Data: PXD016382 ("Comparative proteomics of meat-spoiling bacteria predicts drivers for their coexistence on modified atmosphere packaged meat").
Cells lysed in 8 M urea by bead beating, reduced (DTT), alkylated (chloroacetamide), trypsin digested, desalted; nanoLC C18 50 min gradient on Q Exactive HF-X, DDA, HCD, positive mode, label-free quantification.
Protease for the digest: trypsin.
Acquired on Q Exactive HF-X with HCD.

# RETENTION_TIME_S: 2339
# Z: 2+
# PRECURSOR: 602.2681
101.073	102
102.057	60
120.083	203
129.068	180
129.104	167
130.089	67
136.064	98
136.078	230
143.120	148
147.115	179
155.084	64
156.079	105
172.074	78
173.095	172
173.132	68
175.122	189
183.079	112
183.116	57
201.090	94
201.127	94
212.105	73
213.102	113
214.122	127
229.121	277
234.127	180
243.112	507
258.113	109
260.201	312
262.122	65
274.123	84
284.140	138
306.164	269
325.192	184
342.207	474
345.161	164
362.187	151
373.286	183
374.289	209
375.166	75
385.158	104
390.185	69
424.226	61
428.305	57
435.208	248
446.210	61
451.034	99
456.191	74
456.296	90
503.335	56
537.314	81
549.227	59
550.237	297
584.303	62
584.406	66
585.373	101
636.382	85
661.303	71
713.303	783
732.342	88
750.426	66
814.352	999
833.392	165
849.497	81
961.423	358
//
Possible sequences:
* AGNFTYDEMR (confidence 0.99)
Modifications: none; Theoretical neutral mass: 1202.5026 Da; Matched intensity: 48%; Backbone bonds with an ion: 8 of 9; Order not fixed by the main ion series: A1-G2
Peaks accounted for:
101.073,a2
102.057,immonium E
120.083,immonium F
129.068,b2
136.078,immonium Y
172.074,int(GN)
175.122,y1
234.127,int(NF-CO)
243.112,b3
262.122,int(NF)
306.164,y2
362.187,a4
390.185,b4
435.208,y3
550.237,y4
713.303,y5
814.352,y6
961.423,y7